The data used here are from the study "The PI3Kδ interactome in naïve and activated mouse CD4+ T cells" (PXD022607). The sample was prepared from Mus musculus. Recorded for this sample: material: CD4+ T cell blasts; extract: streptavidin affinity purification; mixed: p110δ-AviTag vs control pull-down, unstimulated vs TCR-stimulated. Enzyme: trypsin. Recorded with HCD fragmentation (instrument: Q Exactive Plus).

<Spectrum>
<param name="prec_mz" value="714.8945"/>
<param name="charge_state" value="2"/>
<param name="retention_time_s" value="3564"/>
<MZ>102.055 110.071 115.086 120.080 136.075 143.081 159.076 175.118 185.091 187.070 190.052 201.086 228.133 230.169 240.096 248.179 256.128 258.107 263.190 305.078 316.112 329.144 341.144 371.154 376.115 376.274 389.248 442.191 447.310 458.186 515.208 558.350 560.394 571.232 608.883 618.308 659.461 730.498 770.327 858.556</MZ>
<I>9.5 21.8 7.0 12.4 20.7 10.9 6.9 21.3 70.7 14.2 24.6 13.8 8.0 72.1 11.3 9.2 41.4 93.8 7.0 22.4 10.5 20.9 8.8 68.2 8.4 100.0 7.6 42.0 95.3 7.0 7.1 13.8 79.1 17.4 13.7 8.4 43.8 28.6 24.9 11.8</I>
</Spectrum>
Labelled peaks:
  376.274 y1
  447.310 y2
  560.394 y3
  659.461 y4
  730.498 y5
  858.556 y6
  185.091 b2
  256.128 b3
  371.154 b4
  442.191 b5
  571.232 b6
  770.327 b8
  228.133 a3
  115.086 internal AA-CO
  143.081 internal AA
  159.076 internal AD-CO
  187.070 internal AD
  201.086 internal AE
  240.096 internal EQ-H2O
  258.107 internal EQ
  316.112 internal DAE
  329.144 internal AEQ
  102.055 immonium E
  230.169 intact tag
Possible peptides:
#1 [+42.0106]-AAADAEQAVLAK[+229.1629], probability 0.99
Formula: C59[13C]4H106N15[15N]O21 | Mass error: -5.5 ppm | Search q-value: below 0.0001 | Source protein: Histone-lysine N-methyltransferase EHMT1 (Ehmt1, Q5DW34) | Neutral mass: 1427.774 Da | Order taken from the database: A1-A2